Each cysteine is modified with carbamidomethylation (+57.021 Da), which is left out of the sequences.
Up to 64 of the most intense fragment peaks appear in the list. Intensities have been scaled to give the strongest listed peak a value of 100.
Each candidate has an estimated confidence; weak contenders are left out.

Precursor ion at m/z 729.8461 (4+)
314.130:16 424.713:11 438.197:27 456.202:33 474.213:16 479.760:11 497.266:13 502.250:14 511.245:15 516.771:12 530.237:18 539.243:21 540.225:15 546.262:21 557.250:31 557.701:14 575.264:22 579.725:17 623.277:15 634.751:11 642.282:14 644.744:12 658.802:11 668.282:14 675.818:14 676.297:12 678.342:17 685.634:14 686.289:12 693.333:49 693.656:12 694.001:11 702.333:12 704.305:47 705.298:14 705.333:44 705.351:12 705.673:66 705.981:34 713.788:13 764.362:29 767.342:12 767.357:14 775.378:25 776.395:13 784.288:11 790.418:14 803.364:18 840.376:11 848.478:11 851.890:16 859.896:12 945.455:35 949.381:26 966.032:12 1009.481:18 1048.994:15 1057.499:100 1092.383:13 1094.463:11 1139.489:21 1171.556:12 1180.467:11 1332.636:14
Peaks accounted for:
| m/z | ion |
|---|---|
| 546.262 | y4 |
| 693.333 | y5 |
| 764.362 | y6 |
| 1139.489 | y10 |
| 1057.499 | y19++ |
| 705.351 | y19+++ |
| 1171.556 | y21++ |
| 474.213 | b5 |
| 575.264 | b6 |
| 704.305 | b7 |
| 803.364 | b8 |
| 676.297 | y5-NH3 |
| 1048.994 | y19-NH3++ |
| 456.202 | b5-H2O |
| 557.250 | b6-H2O |
| 686.289 | b7-H2O |
| 775.378 | a8 |
Likeliest peptide: VEGSTTEVPEGLQLHTVGCGTAFDFHK [90%]
Chemical formula: C127H194N34O43S
Calculated mass: 2915.3760 Da
Matched intensity: 38%
Bonds covered: 8 of 26
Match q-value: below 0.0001
Order not fixed by the main ion series: V1-T5, P9-V17, G18-T21, D24-K27

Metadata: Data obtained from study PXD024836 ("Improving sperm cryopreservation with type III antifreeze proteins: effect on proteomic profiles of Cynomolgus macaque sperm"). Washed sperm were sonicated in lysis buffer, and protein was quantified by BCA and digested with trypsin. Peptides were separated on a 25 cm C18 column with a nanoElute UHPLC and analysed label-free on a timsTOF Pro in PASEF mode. Sample details: organism: Macaca fascicularis; material: sperm. The peptides come from proteins digested with trypsin. The data come from timsTOF Pro.